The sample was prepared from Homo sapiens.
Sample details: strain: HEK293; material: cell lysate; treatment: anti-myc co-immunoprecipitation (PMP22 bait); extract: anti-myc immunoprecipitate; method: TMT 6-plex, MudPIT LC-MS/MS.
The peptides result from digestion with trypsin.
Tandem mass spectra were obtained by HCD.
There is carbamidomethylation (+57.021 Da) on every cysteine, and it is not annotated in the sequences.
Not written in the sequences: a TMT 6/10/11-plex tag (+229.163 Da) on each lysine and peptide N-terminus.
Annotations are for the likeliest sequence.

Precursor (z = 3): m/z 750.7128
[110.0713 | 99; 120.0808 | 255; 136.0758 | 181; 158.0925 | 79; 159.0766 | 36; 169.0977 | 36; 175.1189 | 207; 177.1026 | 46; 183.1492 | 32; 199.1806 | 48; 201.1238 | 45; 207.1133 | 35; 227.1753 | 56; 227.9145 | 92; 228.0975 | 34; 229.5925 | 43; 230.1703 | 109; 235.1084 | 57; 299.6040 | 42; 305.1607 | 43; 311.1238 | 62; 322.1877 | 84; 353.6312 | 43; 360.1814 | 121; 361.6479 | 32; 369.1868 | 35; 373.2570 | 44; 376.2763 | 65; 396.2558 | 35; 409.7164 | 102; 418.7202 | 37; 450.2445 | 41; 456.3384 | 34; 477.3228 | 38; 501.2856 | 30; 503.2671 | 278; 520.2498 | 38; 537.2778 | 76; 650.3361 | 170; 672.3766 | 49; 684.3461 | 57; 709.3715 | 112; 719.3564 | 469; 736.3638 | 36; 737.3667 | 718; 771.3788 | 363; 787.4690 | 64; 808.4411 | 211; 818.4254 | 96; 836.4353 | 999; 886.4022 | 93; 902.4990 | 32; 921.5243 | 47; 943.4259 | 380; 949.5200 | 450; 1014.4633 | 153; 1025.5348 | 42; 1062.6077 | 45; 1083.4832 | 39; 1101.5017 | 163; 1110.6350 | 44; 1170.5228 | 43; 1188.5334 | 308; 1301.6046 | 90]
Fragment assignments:
imm(F)	120.0808
y1-NH3	158.0925
internal SA	159.0766
y1	175.1189
internal LL-CO	199.1806
internal LS	201.1238
internal FS-CO	207.1133
internal LL	227.1753
whole tag	230.1703
internal FS	235.1084
y2-NH3	305.1607
y2	322.1877
y3	450.2445
b3	503.2671
y4-NH3	520.2498
y4	537.2778
b4	650.3361
y5	684.3461
a5	709.3715
b5-H2O	719.3564
b5	737.3667
y6	771.3788
a6	808.4411
b6-H2O	818.4254
b6	836.4353
y7	886.4022
a7	921.5243
y8	943.4259
b7	949.5200
y9	1014.4633
b8	1062.6077
y10-H2O	1083.4832
y10	1101.5017
y11-H2O	1170.5228
y11	1188.5334
y12	1301.6046
Top candidate: GTDFSVLLSSAGDSFSQFR - high, 99%
Mods: only the fixed ones
Elemental formula: C97[13C]4H153N24[15N]O33
Error: -0.1 ppm
Matched intensity: 81%
Bonds covered: 16 of 18
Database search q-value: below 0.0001
Organism: Homo sapiens
Observed mass: 2249.117 Da
Order not shown by the fragments: G1-D3